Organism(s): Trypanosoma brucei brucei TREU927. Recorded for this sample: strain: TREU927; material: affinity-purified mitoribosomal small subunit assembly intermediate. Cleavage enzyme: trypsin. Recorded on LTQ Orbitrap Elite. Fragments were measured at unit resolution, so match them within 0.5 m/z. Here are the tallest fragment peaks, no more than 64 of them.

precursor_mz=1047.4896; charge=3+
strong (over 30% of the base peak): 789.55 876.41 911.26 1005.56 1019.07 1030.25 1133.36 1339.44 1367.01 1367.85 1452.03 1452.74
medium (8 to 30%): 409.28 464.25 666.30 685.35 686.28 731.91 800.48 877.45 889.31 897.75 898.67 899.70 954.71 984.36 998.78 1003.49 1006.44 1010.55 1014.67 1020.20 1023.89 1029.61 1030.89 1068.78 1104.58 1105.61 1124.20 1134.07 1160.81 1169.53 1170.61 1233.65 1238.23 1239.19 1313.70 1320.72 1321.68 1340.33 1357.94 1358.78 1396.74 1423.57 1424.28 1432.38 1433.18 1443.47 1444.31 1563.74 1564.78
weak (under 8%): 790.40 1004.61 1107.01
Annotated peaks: 409.28 = b4; 464.25 = y4; 666.30 = y6; 731.91 = b13++; 789.55 = b14++; 876.41 = y8; 877.45 = y8 iso1; 911.26 = b16++; 954.71 = b17++; 1005.56 = y9; 1006.44 = y9 iso1; 1019.07 = b18++; 1068.78 = b19++; 1104.58 = y10; 1105.61 = y10 iso1; 1124.20 = b20-H2O++; 1133.36 = b20++; 1160.81 = y20++; 1233.65 = y11; 1238.23 = b22++; 1320.72 = y12; 1321.68 = y12 iso1; 1339.44 = b24++; 1367.01 = y24++; 1432.38 = b26++; 1452.03 = y26++; 1563.74 = y14; 1564.78 = y14 iso1
Putative IDs: {"THGLPTVDRNELEN[Deamidated]GWSEVEPISDGEMK": 0.90, "THGLPTVDRN[Deamidated]ELENGWSEVEPISDGEMK": 0.05}
The site of the modification is ambiguous.
Molecular formula: C133H206N36O50S
Monoisotopic mass: 3139.4404 Da
Precursor error: +2.1 ppm
Cleavages seen: 13 of 27
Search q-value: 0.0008
Stretches of unproven order: T1-H2, G3-L4, P5-D8, R9-E13, G15-W16, P21-I22, S23-D24, G25-E26, M27-K28